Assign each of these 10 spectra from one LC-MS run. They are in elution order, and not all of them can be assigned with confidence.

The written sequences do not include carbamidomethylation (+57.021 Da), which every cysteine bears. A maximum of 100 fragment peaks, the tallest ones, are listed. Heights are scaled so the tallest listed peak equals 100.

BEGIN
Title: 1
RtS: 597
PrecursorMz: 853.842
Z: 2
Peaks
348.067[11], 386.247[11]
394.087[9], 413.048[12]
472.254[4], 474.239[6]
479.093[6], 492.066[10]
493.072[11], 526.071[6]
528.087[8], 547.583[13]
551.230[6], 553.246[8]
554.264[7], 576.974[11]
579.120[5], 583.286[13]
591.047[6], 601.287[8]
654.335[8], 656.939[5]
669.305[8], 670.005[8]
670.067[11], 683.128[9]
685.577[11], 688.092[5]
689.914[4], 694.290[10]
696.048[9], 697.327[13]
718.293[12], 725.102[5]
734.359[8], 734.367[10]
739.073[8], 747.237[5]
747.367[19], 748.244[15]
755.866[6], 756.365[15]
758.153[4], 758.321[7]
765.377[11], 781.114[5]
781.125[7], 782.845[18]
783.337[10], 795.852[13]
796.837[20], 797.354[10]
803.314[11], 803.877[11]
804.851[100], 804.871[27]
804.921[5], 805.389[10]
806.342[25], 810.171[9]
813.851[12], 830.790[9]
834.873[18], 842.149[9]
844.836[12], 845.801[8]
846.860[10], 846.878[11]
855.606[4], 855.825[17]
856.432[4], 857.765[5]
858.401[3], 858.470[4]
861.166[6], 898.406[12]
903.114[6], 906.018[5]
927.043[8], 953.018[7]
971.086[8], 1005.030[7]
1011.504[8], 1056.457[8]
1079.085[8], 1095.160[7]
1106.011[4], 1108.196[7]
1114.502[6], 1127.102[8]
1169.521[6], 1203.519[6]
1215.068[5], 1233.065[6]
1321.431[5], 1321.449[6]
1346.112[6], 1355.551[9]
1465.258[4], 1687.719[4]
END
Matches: {"RKTS[+79.9663]QS[+79.9663]EEEEAPR": 0.90}
Backbone bonds with an ion: 4 of 12
Residues whose order the peaks leave open: R1-T3, Q5-E8, E10-R13
Peak annotations: {"386.247": "b3", "472.254": "y4", "553.246": "b4", "583.286": "y5-H2O", "601.287": "y5", "804.851": "parent-H3PO4++", "844.836": "parent-H2O++", "1056.457": "y9-H3PO4", "1321.431": "y10"}

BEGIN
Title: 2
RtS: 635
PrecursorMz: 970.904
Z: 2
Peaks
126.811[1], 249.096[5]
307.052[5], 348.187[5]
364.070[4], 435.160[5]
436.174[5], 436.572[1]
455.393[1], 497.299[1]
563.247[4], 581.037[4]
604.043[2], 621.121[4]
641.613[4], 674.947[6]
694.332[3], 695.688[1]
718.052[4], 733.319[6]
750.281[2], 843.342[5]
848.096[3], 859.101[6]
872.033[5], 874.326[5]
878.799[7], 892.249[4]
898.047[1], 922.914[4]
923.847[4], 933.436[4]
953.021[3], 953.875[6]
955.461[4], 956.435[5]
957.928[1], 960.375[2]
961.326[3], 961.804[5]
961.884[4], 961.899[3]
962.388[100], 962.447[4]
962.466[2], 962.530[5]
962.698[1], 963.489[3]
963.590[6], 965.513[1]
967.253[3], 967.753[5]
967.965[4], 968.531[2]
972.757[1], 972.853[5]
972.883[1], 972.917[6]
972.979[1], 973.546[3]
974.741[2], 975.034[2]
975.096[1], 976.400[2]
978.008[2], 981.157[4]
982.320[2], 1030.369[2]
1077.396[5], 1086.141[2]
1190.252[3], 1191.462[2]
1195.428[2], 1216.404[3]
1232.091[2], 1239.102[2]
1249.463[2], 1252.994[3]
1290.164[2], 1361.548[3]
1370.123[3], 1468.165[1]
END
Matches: {"QHGEQLGGGGSGGGGY[+79.9663]NNSK": 0.40, "QHGEQLGGGGS[+79.9663]GGGGYNNSK": 0.15, "QHGEQLGGGGSGGGGYNNS[+79.9663]K": 0.05}
Peak annotations under the best match: {"249.096": "b2-NH3", "348.187": "y3", "435.160": "b4-NH3", "733.319": "b7-NH3", "961.899": "parent-H2O++", "962.388": "parent-NH3++", "1077.396": "y11", "1191.462": "y13", "1361.548": "y15"}

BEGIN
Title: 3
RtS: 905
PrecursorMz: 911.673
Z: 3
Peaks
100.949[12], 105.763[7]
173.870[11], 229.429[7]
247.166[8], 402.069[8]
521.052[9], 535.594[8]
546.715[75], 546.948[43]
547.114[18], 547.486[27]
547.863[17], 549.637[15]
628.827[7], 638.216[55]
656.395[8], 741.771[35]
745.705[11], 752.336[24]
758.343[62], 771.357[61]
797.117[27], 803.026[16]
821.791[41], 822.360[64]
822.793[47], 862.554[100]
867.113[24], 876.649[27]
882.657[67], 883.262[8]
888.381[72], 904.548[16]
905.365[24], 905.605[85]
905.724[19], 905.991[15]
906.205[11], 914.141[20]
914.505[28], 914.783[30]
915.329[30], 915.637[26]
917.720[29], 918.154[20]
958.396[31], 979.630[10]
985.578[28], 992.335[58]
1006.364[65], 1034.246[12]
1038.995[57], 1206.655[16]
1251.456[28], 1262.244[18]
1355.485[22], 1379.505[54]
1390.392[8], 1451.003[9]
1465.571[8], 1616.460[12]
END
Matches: {"S[+79.9663]HTGERPYACDQCPY[+79.9663]ACAQSSK": 0.35, "SHTGERPY[+79.9663]ACDQCPY[+79.9663]ACAQSSK": 0.20}
Peak annotations under the best match: {"741.771": "b12++", "821.791": "b13++", "905.991": "parent-NH3+++", "1251.456": "y10", "1379.505": "y11"}

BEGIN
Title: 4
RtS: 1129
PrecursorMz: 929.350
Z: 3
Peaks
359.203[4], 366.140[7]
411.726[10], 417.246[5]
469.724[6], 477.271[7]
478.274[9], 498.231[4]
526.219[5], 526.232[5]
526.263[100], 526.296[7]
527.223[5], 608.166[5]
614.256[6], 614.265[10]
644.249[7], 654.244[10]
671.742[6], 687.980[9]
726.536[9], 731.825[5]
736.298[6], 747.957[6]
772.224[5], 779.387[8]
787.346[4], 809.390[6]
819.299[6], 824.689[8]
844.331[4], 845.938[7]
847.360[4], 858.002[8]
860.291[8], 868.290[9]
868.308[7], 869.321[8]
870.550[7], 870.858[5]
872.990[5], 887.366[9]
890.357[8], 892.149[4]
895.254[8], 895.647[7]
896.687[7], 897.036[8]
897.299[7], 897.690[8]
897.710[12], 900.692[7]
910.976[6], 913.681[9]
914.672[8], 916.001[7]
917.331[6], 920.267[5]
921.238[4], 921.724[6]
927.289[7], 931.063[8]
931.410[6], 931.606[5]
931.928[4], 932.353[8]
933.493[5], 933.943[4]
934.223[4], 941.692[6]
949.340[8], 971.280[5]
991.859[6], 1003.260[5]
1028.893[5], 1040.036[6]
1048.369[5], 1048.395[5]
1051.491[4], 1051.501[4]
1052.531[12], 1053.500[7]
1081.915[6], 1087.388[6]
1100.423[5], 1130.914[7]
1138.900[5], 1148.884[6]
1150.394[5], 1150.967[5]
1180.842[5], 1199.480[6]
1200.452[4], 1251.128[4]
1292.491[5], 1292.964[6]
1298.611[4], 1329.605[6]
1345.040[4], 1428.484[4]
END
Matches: {"SSDVHSSGSSDAHMDAS[+79.9663]GPSDSDMPSR": 0.20, "SSDVHSSGSSDAHMDASGPSDS[+79.9663]DMPSR": 0.20, "SSDVHSSGSSDAHMDASGPS[+79.9663]DSDMPSR": 0.20}
Peak annotations under the best match: {"359.203": "y3", "498.231": "a5", "526.232": "b5", "844.331": "b9", "896.687": "parent-H3PO4+++", "1081.915": "y22-H3PO4++", "1087.388": "y21++", "1130.914": "y22++", "1148.884": "b23++"}

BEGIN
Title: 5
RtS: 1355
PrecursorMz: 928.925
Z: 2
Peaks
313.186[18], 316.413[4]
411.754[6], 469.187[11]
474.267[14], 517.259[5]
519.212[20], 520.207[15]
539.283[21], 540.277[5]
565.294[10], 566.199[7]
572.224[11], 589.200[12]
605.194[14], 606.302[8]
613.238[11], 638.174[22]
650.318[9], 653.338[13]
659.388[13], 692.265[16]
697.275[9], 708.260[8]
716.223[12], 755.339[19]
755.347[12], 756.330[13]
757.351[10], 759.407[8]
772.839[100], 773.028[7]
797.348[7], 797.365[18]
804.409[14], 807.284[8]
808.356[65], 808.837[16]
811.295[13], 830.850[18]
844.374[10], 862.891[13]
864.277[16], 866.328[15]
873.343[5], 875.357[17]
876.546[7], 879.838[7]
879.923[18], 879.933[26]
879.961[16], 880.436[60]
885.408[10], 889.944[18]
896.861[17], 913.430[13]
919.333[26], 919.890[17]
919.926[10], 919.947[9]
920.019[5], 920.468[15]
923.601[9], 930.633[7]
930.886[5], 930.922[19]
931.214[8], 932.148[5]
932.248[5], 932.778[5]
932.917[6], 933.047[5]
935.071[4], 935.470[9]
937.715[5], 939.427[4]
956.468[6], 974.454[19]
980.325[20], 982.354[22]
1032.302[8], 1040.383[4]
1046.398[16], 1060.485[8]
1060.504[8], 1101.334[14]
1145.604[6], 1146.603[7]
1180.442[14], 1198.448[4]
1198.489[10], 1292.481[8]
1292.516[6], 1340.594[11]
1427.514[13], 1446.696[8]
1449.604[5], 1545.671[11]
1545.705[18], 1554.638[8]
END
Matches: {"LGAAPEEESAY[+79.9663]VAGEKR": 0.60, "LGAAPEEES[+79.9663]AYVAGEKR": 0.30}
Peak annotations under the best match: {"313.186": "b4", "539.283": "b6", "572.224": "PEEES internal", "650.318": "b7-H2O", "659.388": "y6", "772.839": "y13++", "797.365": "b8", "808.356": "y14++", "879.933": "parent-H3PO4++", "919.926": "parent-H2O++", "1060.485": "y9", "1180.442": "b11-H2O", "1198.448": "b11", "1554.638": "b15"}

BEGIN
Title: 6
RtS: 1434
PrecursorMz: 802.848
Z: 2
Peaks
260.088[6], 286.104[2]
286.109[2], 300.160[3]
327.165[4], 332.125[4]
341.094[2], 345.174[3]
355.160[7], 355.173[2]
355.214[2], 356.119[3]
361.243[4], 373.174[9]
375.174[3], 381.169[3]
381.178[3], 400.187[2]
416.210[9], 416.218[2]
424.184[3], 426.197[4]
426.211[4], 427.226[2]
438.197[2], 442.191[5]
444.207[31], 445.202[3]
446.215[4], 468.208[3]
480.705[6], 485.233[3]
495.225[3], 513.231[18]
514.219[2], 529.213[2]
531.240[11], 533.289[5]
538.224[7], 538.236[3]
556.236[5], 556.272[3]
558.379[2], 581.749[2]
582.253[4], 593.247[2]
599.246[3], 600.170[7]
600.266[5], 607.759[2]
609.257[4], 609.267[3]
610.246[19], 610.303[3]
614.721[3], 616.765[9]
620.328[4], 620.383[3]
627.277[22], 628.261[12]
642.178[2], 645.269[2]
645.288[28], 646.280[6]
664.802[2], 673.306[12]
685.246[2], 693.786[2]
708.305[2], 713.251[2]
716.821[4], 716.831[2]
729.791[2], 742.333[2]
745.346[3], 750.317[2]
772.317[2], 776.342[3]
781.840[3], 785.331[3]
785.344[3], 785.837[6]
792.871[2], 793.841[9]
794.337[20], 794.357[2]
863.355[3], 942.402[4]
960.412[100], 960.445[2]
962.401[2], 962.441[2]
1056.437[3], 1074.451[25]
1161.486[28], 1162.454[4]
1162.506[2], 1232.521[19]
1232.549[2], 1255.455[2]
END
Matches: {"DGSLASNPY[+79.9663]SGDLTK": 0.99}
Backbone bonds with an ion: 11 of 14
Residues whose order the peaks leave open: G11-D12, L13-K15
Peak annotations: {"260.088": "b3", "355.160": "b4-H2O", "361.243": "y3", "373.174": "b4", "426.197": "b5-H2O", "444.207": "b5", "480.705": "y8++", "513.231": "b6-H2O", "529.213": "y9-NH3++", "531.240": "b6", "533.289": "y5", "600.170": "PY[+79.9663]SGD internal", "607.759": "y11-H2O++", "616.765": "y11++", "620.328": "y6", "627.277": "b7-H2O", "628.261": "b7-NH3", "645.288": "b7", "664.802": "y12-NH3++", "673.306": "y12++", "708.305": "y13-NH3++", "713.251": "PY[+79.9663]SGDL internal", "716.821": "y13++", "742.333": "b8", "745.346": "y14++", "793.841": "parent-H2O++", "794.337": "parent-NH3++", "863.355": "y7", "942.402": "y8-H2O", "960.412": "y8", "1056.437": "y9-H2O", "1074.451": "y9", "1161.486": "y10", "1232.521": "y11"}

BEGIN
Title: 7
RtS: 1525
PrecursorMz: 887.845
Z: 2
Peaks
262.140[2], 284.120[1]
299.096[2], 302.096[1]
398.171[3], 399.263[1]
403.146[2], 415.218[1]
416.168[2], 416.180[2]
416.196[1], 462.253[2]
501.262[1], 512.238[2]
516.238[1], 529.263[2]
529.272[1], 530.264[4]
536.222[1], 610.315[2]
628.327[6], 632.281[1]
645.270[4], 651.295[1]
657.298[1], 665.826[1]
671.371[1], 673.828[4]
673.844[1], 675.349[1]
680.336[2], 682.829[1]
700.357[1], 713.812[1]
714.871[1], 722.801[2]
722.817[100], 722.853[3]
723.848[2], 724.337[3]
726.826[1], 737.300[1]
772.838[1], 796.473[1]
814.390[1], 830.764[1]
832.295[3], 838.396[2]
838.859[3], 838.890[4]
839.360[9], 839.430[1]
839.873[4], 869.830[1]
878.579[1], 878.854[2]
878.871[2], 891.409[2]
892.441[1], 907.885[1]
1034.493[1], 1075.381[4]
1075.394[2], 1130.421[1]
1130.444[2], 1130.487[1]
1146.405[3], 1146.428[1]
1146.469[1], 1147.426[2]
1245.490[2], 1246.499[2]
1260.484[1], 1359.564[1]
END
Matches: {"DGETLEGS[+79.9663]DAEESLDK": 0.80, "DGETLEGSDAEES[+79.9663]LDK": 0.10}
Peak annotations under the best match: {"262.140": "y2", "302.096": "b3", "403.146": "b4", "462.253": "y4", "645.270": "b6", "737.300": "y13++", "838.859": "parent-H3PO4++", "1130.421": "y10"}

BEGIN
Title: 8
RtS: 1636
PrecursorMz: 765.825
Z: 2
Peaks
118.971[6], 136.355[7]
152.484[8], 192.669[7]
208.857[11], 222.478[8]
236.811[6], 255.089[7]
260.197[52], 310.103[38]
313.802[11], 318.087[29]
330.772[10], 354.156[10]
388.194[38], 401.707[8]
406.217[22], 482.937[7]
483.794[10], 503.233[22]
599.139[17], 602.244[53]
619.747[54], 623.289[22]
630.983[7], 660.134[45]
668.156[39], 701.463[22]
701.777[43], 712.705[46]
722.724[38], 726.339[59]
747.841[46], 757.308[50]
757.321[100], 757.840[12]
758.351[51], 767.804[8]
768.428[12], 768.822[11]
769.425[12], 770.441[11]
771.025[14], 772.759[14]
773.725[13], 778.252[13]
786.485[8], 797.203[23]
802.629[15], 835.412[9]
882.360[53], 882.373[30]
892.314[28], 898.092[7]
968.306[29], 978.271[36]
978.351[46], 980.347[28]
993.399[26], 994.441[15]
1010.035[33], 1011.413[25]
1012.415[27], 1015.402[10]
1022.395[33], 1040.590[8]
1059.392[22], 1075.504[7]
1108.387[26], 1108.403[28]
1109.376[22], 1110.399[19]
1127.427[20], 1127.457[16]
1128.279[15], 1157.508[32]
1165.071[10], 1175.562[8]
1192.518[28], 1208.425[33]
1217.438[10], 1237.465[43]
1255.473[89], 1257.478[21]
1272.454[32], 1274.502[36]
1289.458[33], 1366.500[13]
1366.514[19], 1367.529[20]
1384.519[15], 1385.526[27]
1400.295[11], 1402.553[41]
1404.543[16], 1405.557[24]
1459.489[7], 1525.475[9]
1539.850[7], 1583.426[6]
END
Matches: {"KFEDEY[+79.9663]SEYLK": 0.90, "KFEDEYSEY[+79.9663]LK": 0.10}
Backbone bonds with an ion: 8 of 10
Residues whose order the peaks leave open: E3-D4, S7-E8
Peak annotations under the best match: {"260.197": "y2", "388.194": "b3-NH3", "701.777": "y10++", "757.308": "parent-NH3++", "882.360": "y6", "892.314": "b6", "993.399": "y7-H2O", "1011.413": "y7", "1012.415": "y7 isotope", "1108.387": "b8", "1237.465": "y9-H2O", "1255.473": "y9", "1366.514": "b10-H2O", "1367.529": "b10-NH3", "1384.519": "b10", "1385.526": "y10-NH3", "1402.553": "y10"}

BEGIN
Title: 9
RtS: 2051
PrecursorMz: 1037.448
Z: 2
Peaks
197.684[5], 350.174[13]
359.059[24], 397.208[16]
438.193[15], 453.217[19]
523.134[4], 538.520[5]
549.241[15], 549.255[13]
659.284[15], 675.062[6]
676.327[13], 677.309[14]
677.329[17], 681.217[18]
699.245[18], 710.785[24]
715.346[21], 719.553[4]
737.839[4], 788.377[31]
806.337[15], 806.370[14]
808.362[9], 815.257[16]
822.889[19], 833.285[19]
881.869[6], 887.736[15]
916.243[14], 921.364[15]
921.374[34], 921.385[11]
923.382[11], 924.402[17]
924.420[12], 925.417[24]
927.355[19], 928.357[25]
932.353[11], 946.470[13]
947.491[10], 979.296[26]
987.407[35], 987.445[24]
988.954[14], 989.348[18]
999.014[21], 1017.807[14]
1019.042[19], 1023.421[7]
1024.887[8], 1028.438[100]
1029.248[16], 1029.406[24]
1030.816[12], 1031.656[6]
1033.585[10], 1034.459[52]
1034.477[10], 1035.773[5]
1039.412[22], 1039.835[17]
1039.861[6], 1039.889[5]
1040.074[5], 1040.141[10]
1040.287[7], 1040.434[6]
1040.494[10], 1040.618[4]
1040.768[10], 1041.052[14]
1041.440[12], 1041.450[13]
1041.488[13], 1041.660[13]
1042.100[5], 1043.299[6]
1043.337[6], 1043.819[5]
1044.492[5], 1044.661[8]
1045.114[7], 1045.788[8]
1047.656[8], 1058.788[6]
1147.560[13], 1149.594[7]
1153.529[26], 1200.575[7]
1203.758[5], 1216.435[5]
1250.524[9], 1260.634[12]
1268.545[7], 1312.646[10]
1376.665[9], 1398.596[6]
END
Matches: {"[-17.0265]-QDTKY[+79.9663]DLILDEQAEDSK": 0.99}
Backbone bonds with an ion: 9 of 16
Residues whose order the peaks leave open: Q1-D2, T3-Y5, A13-K17
Peak annotations: {"438.193": "b4-H2O", "549.255": "y5", "677.309": "y6", "681.217": "b5-H2O", "699.245": "b5", "806.337": "y7", "921.374": "y8", "924.420": "y15++", "927.355": "b7", "1023.421": "b8-NH3", "1028.438": "parent-H2O++", "1034.459": "y9", "1040.434": "b8", "1147.560": "y10", "1153.529": "b9", "1250.524": "b10-H2O", "1260.634": "y11", "1268.545": "b10"}

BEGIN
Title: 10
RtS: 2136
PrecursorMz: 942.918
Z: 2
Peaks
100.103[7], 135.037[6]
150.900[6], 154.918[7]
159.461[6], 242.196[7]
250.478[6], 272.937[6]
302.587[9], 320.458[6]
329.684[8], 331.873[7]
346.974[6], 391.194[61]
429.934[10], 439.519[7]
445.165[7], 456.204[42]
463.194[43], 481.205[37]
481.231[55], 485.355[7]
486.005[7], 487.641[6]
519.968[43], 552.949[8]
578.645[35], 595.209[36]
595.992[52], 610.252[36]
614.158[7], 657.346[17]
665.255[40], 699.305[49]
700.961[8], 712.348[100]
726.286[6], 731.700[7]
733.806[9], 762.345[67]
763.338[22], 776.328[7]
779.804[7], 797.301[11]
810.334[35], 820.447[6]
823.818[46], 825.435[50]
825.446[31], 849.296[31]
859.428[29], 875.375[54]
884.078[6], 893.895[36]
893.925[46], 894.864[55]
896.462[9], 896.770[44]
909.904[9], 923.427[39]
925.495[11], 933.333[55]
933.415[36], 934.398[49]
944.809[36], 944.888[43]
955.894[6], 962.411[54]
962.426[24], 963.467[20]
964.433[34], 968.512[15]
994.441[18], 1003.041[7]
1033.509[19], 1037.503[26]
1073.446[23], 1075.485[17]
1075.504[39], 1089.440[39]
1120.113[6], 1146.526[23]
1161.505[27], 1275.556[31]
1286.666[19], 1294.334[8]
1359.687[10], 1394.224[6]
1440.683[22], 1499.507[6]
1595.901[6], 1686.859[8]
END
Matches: {"S[+79.9663]VTLEEAIAEQNESER": 0.90, "SVT[+79.9663]LEEAIAEQNESER": 0.10}
Backbone bonds with an ion: 9 of 15
Residues whose order the peaks leave open: V2-L4, Q11-E13, S14-R16
Peak annotations under the best match: {"391.194": "y3", "463.194": "b4-H2O", "481.205": "b4", "610.252": "b5", "712.348": "b7-H3PO4", "762.345": "y6", "810.334": "b7", "825.435": "b8-H3PO4", "859.428": "y15++", "893.925": "parent-H3PO4++", "896.462": "b9-H3PO4", "923.427": "b8", "934.398": "parent-NH3++", "962.411": "y8", "994.441": "b9", "1075.504": "y9", "1146.526": "y10", "1275.556": "y11"}

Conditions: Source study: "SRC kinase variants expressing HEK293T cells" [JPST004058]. The sample is from Homo sapiens. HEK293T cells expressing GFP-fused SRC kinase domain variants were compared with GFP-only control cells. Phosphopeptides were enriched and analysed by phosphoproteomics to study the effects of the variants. The sample: strain: HEK293T; material: cell lysate; extract: TiO2 phosphopeptide enrichment. The proteins underwent trypsin digestion.